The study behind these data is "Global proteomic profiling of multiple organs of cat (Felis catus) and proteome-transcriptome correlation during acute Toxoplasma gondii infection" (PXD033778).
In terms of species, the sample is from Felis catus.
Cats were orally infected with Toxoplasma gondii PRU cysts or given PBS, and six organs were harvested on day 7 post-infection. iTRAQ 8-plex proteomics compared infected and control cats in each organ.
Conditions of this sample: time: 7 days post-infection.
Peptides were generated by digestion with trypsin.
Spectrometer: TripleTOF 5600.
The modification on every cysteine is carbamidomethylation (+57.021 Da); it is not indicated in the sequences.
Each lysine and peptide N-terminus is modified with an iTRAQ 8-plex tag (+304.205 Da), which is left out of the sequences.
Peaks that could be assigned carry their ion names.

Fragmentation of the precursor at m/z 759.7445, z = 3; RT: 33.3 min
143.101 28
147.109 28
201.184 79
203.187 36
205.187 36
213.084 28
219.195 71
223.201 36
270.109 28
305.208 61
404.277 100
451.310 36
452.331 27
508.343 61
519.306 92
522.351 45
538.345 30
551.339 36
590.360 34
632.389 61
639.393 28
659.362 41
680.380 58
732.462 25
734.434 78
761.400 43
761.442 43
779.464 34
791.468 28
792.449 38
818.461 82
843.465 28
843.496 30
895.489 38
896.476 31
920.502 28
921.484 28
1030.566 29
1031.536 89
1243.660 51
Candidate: no confident match
Observed mass: 2276.212 Da